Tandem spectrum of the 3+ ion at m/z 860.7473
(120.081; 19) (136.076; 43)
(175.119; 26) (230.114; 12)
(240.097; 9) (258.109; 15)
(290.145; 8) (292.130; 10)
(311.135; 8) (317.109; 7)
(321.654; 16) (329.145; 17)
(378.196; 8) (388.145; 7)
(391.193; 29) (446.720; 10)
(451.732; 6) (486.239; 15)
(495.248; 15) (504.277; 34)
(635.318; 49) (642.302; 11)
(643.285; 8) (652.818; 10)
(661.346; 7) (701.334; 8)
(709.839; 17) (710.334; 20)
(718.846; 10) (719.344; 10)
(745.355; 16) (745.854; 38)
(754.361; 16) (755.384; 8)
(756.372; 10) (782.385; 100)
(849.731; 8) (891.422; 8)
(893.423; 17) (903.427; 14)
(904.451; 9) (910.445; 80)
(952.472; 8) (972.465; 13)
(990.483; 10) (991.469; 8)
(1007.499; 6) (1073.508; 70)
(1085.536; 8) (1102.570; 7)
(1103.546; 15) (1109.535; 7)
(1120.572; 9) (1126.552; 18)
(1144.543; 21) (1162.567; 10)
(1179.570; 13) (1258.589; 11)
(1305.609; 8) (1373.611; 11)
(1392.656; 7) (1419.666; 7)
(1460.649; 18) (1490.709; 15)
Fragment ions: 175.119 = y1 | 290.145 = y2 | 391.193 = y3 | 504.277 = y4 | 635.318 = y5 | 782.385 = y6 | 910.445 = y7 | 1073.508 = y8 | 1144.543 = y9 | 1258.589 = y10 | 1373.611 = y11 | 1460.649 = y12 | 1126.552 = y19++ | 258.109 = b2 | 329.145 = b3 | 1007.499 = b9 | 1120.572 = b10 | 718.846 = b13++ | 754.361 = b14++ | 893.423 = y7-NH3 | 446.720 = y7-H2O++ | 240.097 = b2-H2O | 311.135 = b3-H2O | 642.302 = b6-H2O | 643.285 = b6-NH3 | 321.654 = b6-H2O++ | 755.384 = b7-H2O | 756.372 = b7-NH3 | 378.196 = b7-H2O++ | 903.427 = b8-NH3 | 451.732 = b8-H2O++ | 495.248 = b9-H2O++ | 1102.570 = b10-H2O | 1103.546 = b10-NH3 | 1305.609 = b12-NH3 | 652.818 = b12-H2O++ | 709.839 = b13-H2O++ | 710.334 = b13-NH3++ | 745.355 = b14-H2O++ | 745.854 = b14-NH3++ | 230.114 = a2 | 292.130 = int(YQ) | 317.109 = int(SDN) | 388.145 = int(SDNA) | 120.081 = Imm-F | 136.076 = Imm-Y | 719.344 = b13++ iso1
Candidate sequences: {"QEAPPHIFSISDNAYQFMLTDR": "99%"}
Mods: none; Theoretical neutral mass: 2579.2115 Da; Explained intensity: 85%; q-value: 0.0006; Order not fixed by the main ion series: Q1-E2, P4-S9

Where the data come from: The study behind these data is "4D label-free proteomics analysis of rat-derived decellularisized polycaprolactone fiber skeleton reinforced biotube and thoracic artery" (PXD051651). organism=Rattus norvegicus. Sample details: material: decellularized polycaprolactone fiber reinforced biotube. The enzyme used for digestion was trypsin. Spectra from Orbitrap Fusion, fragmentation method HCD.